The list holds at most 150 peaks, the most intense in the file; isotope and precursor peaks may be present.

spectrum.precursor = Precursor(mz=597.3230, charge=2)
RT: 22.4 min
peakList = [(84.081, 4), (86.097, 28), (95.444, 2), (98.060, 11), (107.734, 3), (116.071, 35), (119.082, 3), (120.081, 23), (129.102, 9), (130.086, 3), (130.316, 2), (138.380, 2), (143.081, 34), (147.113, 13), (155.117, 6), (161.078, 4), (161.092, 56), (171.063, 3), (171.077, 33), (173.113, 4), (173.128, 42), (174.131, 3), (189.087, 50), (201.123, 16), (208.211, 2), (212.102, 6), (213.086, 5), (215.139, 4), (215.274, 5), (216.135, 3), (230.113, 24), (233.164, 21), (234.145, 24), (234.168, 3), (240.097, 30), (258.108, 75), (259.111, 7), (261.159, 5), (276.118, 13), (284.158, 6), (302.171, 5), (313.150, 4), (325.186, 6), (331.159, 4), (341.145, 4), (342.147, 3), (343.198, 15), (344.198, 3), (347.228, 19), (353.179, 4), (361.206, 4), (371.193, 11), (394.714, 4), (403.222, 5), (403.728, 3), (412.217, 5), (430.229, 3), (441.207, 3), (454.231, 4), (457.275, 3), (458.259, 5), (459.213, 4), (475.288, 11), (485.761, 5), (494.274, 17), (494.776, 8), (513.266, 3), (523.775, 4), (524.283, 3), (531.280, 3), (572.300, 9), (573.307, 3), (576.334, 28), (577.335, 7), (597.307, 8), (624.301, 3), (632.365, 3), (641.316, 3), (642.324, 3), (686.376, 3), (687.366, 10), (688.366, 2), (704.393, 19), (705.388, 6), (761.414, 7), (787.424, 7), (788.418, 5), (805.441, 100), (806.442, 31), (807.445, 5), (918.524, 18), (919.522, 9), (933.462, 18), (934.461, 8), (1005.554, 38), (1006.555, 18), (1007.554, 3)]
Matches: {"STSITQTQLSK": "confident"}
Modified residues: none
Formula: C49H88N14O20
Monoisotopic mass: 1192.6299 Da
Error: +1.3 ppm
Share of listed intensity explained: 72%
Backbone bonds with an ion: 9 of 10
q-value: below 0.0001
Fragment matches: imm(K-NH3) = 84.08, imm(L/I) = 86.10, y1-H2O = 129.10, y1-NH3 = 130.09, y1 = 147.11, a2 = 161.09, b2-H2O = 171.08, SI-CO internal = 173.13, SI-CO internal iso1 = 174.13, b2 = 189.09, SI internal = 201.12, TQ-H2O internal = 212.10, IT internal = 215.14, y2-H2O = 216.14, TQ internal = 230.11, y2 = 234.15, b3-H2O = 258.11, b3-H2O iso1 = 259.11, b3 = 276.12, TSI-H2O internal = 284.16, TSI internal = 302.17, TQT-H2O internal = 313.15, ITQ-H2O internal = 325.19, TQT internal = 331.16, ITQ internal = 343.20, ITQ internal iso1 = 344.20, y3 = 347.23, b4-H2O = 371.19, y7-NH3²⁺ = 394.71, y7²⁺ = 403.22, y7²⁺ iso1 = 403.73, SITQ internal = 430.23, y4-H2O = 457.28, y4-NH3 = 458.26, y4 = 475.29, y9-H2O²⁺ = 494.27, y9-H2O²⁺ iso1 = 494.78, y5 = 576.33, y5 iso1 = 577.34, y6-H2O = 686.38, y6-NH3 = 687.37, y6-NH3 iso1 = 688.37, y6 = 704.39, y7-H2O = 787.42, y7 = 805.44, y7 iso1 = 806.44, y7 iso2 = 807.45, y8 = 918.52, y8 iso1 = 919.52, y9 = 1005.55, y9 iso1 = 1006.56, y9 iso2 = 1007.55

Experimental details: Sample from Rattus norvegicus. The sample: material: cardiac mitochondria; treatment: ex vivo ischemia-reperfusion; medium: hyperglycemic Krebs-Henseleit buffer. Proteins were subjected to digestion with trypsin. Which instrument? Q Exactive HF.